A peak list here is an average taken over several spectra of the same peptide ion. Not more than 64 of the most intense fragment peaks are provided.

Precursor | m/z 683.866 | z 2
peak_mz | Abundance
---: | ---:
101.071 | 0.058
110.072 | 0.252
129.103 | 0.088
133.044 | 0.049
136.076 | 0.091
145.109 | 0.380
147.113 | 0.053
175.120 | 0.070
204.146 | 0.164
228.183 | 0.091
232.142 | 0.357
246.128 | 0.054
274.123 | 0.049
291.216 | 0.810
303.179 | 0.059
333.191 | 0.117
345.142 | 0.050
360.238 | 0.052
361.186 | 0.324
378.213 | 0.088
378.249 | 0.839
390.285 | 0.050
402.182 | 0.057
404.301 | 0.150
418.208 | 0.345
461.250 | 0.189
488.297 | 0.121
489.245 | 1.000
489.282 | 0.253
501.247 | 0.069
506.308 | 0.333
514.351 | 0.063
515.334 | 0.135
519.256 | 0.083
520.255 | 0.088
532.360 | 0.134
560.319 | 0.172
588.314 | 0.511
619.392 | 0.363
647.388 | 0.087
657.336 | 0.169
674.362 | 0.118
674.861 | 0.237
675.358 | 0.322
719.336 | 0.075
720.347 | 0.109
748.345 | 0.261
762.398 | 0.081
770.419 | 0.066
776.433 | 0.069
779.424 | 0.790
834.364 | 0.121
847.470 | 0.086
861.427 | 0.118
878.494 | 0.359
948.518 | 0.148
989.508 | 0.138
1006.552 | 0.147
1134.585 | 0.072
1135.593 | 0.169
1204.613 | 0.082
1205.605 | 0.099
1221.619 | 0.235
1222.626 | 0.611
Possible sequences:
1) [iTRAQ4plex]-SEQVC[Carbamidomethyl]LQSK[iTRAQ4plex], 99%
Mods: an iTRAQ 4-plex tag on the N-terminus, carbamidomethylation on C5 and an iTRAQ 4-plex tag on K9 | Elemental formula: C51[13C]6H99N15[15N]2O19S | Intensity explained: 69% | Bond coverage: 8 of 8 | Order taken from the database: none
Matched peaks: 101.071 is Q immonium | 133.044 is C(cam) immonium | 145.109 is intact tag | 204.146 is a1 | 232.142 is b1 | 246.128 is internal C[Carbamidomethyl]L-CO | 274.123 is internal C[Carbamidomethyl]L | 291.216 is y1 | 333.191 is a2 | 360.238 is y2-H2O | 361.186 is b2 | 378.249 is y2 | 402.182 is internal C[Carbamidomethyl]LQ | 461.250 is a3 | 488.297 is y3-H2O | 489.245 is b3 | 489.282 is y3-NH3 | 501.247 is internal QVC[Carbamidomethyl]L | 506.308 is y3 | 560.319 is a4 | 588.314 is b4 | 619.392 is y4 | 674.861 is precursor-H2O 2+ | 675.358 is precursor-NH3 2+ | 720.347 is a5 | 748.345 is b5 | 762.398 is y5-NH3 | 779.424 is y5 | 861.427 is b6 | 878.494 is y6 | 1006.552 is y7 | 1135.593 is y8

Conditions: The biological source of the sample is Plasmodium falciparum. Note that fragmentation was by HCD.